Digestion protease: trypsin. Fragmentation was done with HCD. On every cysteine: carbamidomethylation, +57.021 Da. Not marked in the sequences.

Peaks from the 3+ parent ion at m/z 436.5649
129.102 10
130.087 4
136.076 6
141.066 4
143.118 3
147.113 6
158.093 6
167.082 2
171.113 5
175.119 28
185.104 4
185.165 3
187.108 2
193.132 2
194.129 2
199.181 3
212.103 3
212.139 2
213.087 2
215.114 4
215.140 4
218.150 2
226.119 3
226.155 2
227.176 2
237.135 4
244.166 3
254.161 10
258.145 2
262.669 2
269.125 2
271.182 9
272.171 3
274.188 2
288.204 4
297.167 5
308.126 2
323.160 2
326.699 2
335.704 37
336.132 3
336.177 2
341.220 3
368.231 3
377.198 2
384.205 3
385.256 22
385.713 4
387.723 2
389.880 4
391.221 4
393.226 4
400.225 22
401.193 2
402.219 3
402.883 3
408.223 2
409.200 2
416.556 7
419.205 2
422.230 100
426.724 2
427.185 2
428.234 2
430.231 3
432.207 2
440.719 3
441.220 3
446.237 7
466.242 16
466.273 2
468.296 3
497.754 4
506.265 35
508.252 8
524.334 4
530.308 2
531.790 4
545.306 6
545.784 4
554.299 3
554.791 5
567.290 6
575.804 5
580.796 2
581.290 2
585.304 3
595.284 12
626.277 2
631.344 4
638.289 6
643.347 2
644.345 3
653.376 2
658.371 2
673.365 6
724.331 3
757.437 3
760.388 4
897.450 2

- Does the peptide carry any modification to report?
  Yes, it is modified: carbamylation on the N-terminus.

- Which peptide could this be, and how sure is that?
  1. [Carbamyl]-PRPDEERPLR - 0.99

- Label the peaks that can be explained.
  y1 at 175.119; y2 at 288.204; y3 at 385.256; y3²⁺ at 193.132; y4²⁺ at 271.182; y5²⁺ at 335.704; y6²⁺ at 400.225; y8²⁺ at 506.265; y9³⁺ at 389.880; b1 at 141.066; b2 at 297.167; b5 at 638.289; b9²⁺ at 567.290; y1-NH3 at 158.093; y3-NH3 at 368.231; y4-NH3 at 524.334; y4-NH3²⁺ at 262.669; y5-NH3 at 653.376; y5-H2O²⁺ at 326.699; y6-H2O²⁺ at 391.221; y7-NH3 at 897.450; y8-NH3²⁺ at 497.754; y9-NH3²⁺ at 575.804; int PDEERP at 724.331